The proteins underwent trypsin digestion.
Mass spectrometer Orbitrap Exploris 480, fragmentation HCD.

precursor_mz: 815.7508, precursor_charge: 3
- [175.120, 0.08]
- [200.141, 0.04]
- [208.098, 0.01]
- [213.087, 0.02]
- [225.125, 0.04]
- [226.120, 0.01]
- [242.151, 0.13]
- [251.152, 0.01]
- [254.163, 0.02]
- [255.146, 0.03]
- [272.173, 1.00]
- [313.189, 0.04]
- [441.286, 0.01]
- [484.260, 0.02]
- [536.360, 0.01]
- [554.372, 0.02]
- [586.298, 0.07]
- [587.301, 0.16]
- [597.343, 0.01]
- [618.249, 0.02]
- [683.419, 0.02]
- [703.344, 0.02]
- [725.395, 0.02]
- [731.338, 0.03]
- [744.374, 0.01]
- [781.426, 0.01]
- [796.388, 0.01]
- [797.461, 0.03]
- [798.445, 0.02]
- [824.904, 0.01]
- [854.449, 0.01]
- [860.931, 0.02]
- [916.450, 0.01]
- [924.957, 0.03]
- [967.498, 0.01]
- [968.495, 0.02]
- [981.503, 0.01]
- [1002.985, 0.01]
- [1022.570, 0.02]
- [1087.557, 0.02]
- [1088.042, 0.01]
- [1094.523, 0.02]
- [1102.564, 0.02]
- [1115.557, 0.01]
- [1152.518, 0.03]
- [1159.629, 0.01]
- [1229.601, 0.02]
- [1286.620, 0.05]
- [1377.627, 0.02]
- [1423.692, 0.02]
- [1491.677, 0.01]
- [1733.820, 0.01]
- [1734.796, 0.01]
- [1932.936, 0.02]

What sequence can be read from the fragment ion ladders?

The precursor is at m/z 815.7508, its charge is 3+, and its neutral mass is 2444.231 Da.

y series (read from the C-terminus; start 19.018, water plus a proton):
y1 175.120: +156.102 = R
y2 272.173: +97.053 = P
y4 484.260: +212.087 = a gap (could be D + P, in either order)
y5 597.343: +113.083 = L/I
y6 725.395: +128.052 = Q
y7 854.449: +129.054 = E
y8 968.495: +114.046 = N
y9 1115.557: +147.062 = F
y10 1229.601: +114.044 = N
y11 1286.620: +57.019 = G
y12 1423.692: +137.072 = H
Difference between MH+ and the last y ion: 1021.55 = an unresolved gap

b series, N-terminal end first, starting from the mass of a proton (1.007):
b2 242.151: +241.144 = a gap (could be L/I + Q, in either order)
b3 313.189: +71.038 = A
b4 441.286: +128.097 = K
b5 554.372: +113.086 = L/I
b6 683.419: +129.047 = E
b7 797.461: +114.042 = N
b9 1022.570: +225.109 = a gap (could be P + Q, in either order)
b10 1159.629: +137.059 = H

That gives [gap 241.144]AKLEN[gap 225.109]HGNFNEQL[gap 212.087]PR; these steps do not settle the rest. Leu and Ile weigh the same, so both are written L.

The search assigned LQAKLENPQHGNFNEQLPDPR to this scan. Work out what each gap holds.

LQ accounts for the 241.144 gap (calc. 241.143).
PQ accounts for the 225.109 gap (calc. 225.111).
PD accounts for the 212.087 gap (calc. 212.080).
The peptide's calculated mass is 2444.220 Da.

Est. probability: 99%
Fragment assignments:
y(2)	272.173
b(2)	242.151
y(1)	175.120
y(11)	1286.620
int AK	200.141
b(3)	313.189
b(2)-NH3	225.125
y(2)-NH3	255.146
b(7)	797.461
b(16)^2+	924.957
b(5)	554.372
b(9)	1022.570
y(12)-H2O^2+	703.344
y(12)	1423.692
y(4)	484.260
b(6)	683.419
b(15)^2+	860.931
y(8)	968.495
y(19)^2+	1102.564
y(6)	725.395
b(19)^2+	1087.557
y(2)-H2O	254.163
y(10)	1229.601
int PD	213.087
b(16)-NH3^2+	916.450
y(9)	1115.557
int PQ	226.120
y(14)^2+	824.904
b(17)^2+	981.503
b(10)	1159.629
y(17)^2+	1002.985
y(7)	854.449
b(5)-H2O	536.360
y(5)	597.343
b(4)	441.286